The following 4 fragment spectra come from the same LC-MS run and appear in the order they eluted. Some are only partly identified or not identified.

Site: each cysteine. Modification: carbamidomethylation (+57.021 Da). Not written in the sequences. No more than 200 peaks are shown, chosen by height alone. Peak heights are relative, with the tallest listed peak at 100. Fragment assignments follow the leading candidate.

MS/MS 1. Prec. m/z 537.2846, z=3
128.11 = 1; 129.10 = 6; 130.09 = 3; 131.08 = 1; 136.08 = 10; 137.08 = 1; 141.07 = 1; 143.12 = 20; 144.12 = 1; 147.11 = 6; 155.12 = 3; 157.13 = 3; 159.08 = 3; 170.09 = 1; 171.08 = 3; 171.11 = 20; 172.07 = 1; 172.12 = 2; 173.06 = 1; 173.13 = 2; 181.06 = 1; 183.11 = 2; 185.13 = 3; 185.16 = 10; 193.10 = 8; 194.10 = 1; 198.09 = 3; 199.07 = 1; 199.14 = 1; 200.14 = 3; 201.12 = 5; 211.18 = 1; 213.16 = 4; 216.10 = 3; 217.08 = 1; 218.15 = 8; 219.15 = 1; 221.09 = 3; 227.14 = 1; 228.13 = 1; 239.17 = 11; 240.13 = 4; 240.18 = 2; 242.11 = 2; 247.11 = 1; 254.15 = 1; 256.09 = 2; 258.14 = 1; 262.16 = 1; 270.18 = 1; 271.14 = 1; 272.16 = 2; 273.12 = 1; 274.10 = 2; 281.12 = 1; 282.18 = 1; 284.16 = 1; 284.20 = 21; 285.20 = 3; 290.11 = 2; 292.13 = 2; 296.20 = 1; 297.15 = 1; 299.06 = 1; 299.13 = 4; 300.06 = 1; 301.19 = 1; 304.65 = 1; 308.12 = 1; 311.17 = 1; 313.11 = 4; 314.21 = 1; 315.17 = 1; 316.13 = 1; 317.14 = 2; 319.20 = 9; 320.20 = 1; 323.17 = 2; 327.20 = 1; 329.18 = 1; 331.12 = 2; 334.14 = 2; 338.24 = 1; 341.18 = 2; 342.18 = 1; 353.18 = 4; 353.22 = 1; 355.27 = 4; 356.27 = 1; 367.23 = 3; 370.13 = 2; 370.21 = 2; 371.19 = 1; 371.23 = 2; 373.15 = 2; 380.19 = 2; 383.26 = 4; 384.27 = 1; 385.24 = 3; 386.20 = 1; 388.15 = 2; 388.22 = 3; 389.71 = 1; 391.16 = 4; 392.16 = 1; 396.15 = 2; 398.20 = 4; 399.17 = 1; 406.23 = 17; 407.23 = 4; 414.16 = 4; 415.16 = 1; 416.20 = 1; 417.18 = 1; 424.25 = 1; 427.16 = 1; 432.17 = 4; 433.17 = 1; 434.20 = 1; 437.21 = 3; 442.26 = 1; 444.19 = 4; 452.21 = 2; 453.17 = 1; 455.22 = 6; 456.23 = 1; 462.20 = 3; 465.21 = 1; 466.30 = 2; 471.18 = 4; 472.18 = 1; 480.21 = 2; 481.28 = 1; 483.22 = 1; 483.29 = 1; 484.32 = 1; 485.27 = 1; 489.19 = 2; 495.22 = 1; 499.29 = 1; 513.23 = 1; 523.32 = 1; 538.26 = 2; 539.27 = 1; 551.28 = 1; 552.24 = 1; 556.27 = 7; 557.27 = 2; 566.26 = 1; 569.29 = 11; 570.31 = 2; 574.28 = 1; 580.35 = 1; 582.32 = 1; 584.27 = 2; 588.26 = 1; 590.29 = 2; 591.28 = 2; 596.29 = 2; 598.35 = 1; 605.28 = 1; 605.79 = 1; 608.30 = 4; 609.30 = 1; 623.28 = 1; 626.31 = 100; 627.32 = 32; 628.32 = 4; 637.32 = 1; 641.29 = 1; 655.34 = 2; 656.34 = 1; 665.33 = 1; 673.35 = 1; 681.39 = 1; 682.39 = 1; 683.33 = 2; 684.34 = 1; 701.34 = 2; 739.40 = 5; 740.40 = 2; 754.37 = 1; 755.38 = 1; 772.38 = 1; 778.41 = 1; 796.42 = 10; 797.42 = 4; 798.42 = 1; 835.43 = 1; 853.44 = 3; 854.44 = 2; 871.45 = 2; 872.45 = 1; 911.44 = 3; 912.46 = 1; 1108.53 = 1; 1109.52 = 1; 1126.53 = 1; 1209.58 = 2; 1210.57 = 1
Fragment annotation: 129.10 = y(1)-18, 130.09 = y(1)-17, 131.08 = internal TG-28, 136.08 = Y immonium, 137.08 = Y immonium+i, 141.07 = internal TG-18, 143.12 = a(2), 144.12 = a(2)+i, 147.11 = y(1), 157.13 = internal AI-28, 159.08 = internal TG, 171.11 = b(2), 172.12 = b(2)+i, 173.06 = internal DG, 185.13 = internal AI, 185.16 = internal IV-28, 193.10 = internal GY-28, 194.10 = internal GY-28+i, 198.09 = internal TGG-18, 199.07 = internal TD-18, 200.14 = y(2)-18, 201.12 = y(2)-17, 213.16 = internal IV, 216.10 = internal TGG, 217.08 = internal TD, 218.15 = y(2), 219.15 = y(2)+i, 221.09 = internal GY, 228.13 = internal GIG, 240.13 = internal VTG-18, 256.09 = internal GTD-18, 258.14 = internal VTG, 274.10 = internal GTD, 284.20 = b(3), 285.20 = b(3)+i, 290.11 = internal GYS-18, 296.20 = internal IVT-18, 301.19 = y(3)-18, 304.65 = y(6)-18(2+), 308.12 = internal GYS, 314.21 = internal IVT, 315.17 = internal VTGG, 317.14 = internal TGGT, 319.20 = y(3), 320.20 = y(3)+i, 331.12 = internal GGTD, 355.27 = a(4), 356.27 = a(4)+i, 370.21 = y(7)(2+), 383.26 = b(4), 384.27 = b(4)+i, 385.24 = internal AIVT, 388.22 = y(4)-18, 389.71 = y(8)-18(2+), 406.23 = y(4), 407.23 = y(4)+i, 466.30 = b(5)-18, 523.32 = b(6)-18, 551.28 = y(5)-18, 569.29 = y(5), 580.35 = b(7)-18, 598.35 = b(7), 608.30 = y(6)-18, 609.30 = y(6)-18+i, 626.31 = y(6), 627.32 = y(6)+i, 628.32 = y(6)+2i, 681.39 = b(8)-18, 682.39 = b(8)-18+i, 739.40 = y(7), 740.40 = y(7)+i, 778.41 = y(8)-18, 796.42 = y(8), 797.42 = y(8)+i, 798.42 = y(8)+2i, 853.44 = b(10)-18, 854.44 = b(10)-18+i, 871.45 = b(10), 872.45 = b(10)+i, 911.44 = y(9), 912.46 = y(9)+i, 1108.53 = y(12)-18, 1126.53 = y(12), 1209.58 = y(13)-18, 1210.57 = y(13)-18+i
Peptide matches:
- VAIVTGGTDGIGYSTAK - 0.99
Modified residues: none
Calculated mass: 1608.8359 Da
Precursor error: -2.4 ppm
Intensity explained: 68%
Protein: Polyprenol dehydrogenase (DHRSX, Q8N5I4)
Residues: 45-61
Observed mass: 1608.832 Da

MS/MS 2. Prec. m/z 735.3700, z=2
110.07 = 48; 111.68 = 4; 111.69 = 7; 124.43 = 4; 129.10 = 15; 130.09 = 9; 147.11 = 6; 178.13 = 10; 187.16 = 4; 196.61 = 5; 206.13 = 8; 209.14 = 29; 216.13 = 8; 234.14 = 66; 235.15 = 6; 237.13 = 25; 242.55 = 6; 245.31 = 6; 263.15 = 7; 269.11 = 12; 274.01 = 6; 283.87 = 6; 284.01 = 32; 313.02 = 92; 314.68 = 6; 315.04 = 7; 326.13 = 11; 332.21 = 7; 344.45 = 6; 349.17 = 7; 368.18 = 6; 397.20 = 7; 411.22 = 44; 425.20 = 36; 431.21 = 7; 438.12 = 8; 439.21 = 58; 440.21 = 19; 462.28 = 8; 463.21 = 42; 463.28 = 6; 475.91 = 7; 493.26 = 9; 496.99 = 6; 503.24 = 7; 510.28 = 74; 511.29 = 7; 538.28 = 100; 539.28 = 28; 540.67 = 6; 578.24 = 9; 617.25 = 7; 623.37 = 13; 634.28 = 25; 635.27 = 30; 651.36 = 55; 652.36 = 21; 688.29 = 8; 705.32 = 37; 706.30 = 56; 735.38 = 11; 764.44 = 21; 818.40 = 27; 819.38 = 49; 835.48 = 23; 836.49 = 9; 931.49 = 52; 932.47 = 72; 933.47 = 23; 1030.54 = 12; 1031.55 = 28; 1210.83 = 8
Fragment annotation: 110.07 = H immonium, 129.10 = y(1)-18, 130.09 = y(1)-17, 147.11 = y(1), 209.14 = internal HV-28, 216.13 = y(2)-18, 234.14 = y(2), 235.15 = y(2)+i, 237.13 = internal HV, 269.11 = internal MH, 326.13 = internal GMH, 349.17 = y(3), 368.18 = internal MHV, 411.22 = a(4), 425.20 = internal GMHV, 439.21 = b(4), 463.21 = y(4), 510.28 = a(5), 511.29 = a(5)+i, 538.28 = b(5), 539.28 = b(5)+i, 578.24 = y(5), 617.25 = y(6)-18, 623.37 = a(6), 635.27 = y(6), 651.36 = b(6), 652.36 = b(6)+i, 688.29 = y(7)-18, 706.30 = y(7), 735.38 = parent(2+), 764.44 = b(7), 819.38 = y(8), 835.48 = b(8), 836.49 = b(8)+i, 932.47 = y(9), 933.47 = y(9)+i, 1031.55 = y(10)
Peptide matches:
- LGMHVIIAGN[Deamidated]NDSK - 0.90
- LGMHVIIAGNN[Deamidated]DSK - 0.05
Modified residues: deamidation on N10
Calculated mass: 1468.7344 Da
Precursor error: -6.1 ppm
Intensity explained: 69%
Protein: Polyprenol dehydrogenase (DHRSX, Q8N5I4)
Residues: 66-79
Observed mass: 1468.725 Da

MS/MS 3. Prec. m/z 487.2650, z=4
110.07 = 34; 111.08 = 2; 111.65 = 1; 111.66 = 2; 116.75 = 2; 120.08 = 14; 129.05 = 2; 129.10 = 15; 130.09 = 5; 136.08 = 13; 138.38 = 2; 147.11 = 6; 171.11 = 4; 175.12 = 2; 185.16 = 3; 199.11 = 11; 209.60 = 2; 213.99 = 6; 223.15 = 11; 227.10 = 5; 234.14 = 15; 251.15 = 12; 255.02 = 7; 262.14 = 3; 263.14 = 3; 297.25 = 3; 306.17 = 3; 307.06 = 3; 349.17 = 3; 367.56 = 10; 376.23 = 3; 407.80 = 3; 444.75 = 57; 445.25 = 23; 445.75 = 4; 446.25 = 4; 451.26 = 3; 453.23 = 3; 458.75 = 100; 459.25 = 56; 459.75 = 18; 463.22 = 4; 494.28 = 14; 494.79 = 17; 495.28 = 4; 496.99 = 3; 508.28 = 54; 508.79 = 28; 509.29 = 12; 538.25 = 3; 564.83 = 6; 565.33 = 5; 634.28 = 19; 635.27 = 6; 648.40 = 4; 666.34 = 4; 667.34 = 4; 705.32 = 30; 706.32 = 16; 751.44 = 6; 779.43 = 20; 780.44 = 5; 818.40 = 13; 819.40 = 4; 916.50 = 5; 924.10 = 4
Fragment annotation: 110.07 = H immonium, 111.08 = H immonium+i, 129.10 = y(1)-18, 130.09 = y(1)-17, 147.11 = y(1), 171.11 = internal LG, 223.15 = a(2), 234.14 = y(2), 251.15 = b(2), 306.17 = b(8)(3+), 349.17 = y(3), 458.75 = b(8)(2+), 459.25 = b(8)(2+)+i, 459.75 = b(8)(2+)+2i, 463.22 = y(4), 495.28 = b(14)(3+), 508.28 = b(9)(2+), 508.79 = b(9)(2+)+i, 509.29 = b(9)(2+)+2i, 564.83 = b(10)(2+), 565.33 = b(10)(2+)+i, 634.28 = y(6), 648.40 = b(6), 705.32 = y(7), 706.32 = y(7)+i, 751.44 = a(7), 779.43 = b(7), 780.44 = b(7)+i, 818.40 = y(8), 819.40 = y(8)+i, 916.50 = b(8)
Peptide matches:
- HLARLGMHVIIAGNNDSK - 0.99
Modified residues: none
Calculated mass: 1945.0316 Da
Precursor error: -0.4 ppm
Intensity explained: 67%
Protein: Polyprenol dehydrogenase (DHRSX, Q8N5I4)
Residues: 62-79
Observed mass: 1945.031 Da

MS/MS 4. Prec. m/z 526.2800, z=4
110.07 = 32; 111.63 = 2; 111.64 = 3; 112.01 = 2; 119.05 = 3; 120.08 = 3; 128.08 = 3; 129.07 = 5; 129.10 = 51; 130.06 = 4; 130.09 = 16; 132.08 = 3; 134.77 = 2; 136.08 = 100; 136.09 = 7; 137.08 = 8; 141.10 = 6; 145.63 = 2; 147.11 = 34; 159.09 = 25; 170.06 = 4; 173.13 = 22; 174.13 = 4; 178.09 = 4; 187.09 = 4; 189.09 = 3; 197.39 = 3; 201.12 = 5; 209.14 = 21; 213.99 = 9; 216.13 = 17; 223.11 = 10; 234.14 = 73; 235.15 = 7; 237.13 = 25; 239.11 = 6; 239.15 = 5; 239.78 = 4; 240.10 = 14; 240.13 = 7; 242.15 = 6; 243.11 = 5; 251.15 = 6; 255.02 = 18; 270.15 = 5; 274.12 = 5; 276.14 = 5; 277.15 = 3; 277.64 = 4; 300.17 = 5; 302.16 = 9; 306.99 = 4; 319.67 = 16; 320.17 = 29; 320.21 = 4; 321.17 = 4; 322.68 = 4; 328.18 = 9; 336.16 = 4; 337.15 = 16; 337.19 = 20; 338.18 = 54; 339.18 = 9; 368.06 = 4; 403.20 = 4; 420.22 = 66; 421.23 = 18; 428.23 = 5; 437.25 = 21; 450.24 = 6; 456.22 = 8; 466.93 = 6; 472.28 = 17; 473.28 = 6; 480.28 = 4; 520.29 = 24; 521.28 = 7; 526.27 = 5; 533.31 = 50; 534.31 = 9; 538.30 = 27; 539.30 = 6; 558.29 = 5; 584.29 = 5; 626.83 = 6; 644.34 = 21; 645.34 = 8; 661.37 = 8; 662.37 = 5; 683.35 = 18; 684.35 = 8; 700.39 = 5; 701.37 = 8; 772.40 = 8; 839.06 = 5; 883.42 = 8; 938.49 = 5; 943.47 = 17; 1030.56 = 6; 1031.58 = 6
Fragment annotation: 110.07 = H immonium, 129.10 = y(1)-18, 130.09 = y(1)-17, 136.08 = Y immonium, 137.08 = Y immonium+i, 147.11 = y(1), 159.09 = W immonium, 173.13 = a(2), 174.13 = a(2)+i, 201.12 = b(2), 209.14 = internal HV-28, 216.13 = y(2)-18, 234.14 = y(2), 235.15 = y(2)+i, 237.13 = internal HV, 242.15 = internal QL, 243.11 = internal NQ, 251.15 = internal LH, 274.12 = internal WS, 300.17 = internal LW, 320.17 = b(3)-18, 321.17 = b(3)-18+i, 322.68 = y(5)-17(2+), 338.18 = b(3), 339.18 = b(3)+i, 403.20 = y(3)-17, 420.22 = y(3), 421.23 = y(3)+i, 428.23 = internal QLW, 437.25 = b(4), 520.29 = b(5)-18, 533.31 = y(4), 534.31 = y(4)+i, 538.30 = b(5), 539.30 = b(5)+i, 644.34 = y(5)-17, 645.34 = y(5)-17+i, 661.37 = y(5), 662.37 = y(5)+i, 683.35 = b(6)-18, 684.35 = b(6)-18+i, 701.37 = b(6), 772.40 = y(6)-17, 943.47 = b(8)
Peptide matches:
- SLHVTYNQKLQ[Deamidated]QQLWSK - 0.30
- SLHVTYNQ[Deamidated]KLQQQLWSK - 0.30
- SLHVTYN[Deamidated]QKLQQQLWSK - 0.25
- SLHVTYNQKLQQ[Deamidated]QLWSK - 0.10
Protein: Polyprenol dehydrogenase (DHRSX, Q8N5I4)
Residues: 302-318
Observed mass: 2101.091 Da

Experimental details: Taxon: Homo sapiens. The peptides come from proteins digested with trypsin. The peptide ions were fragmented by HCD.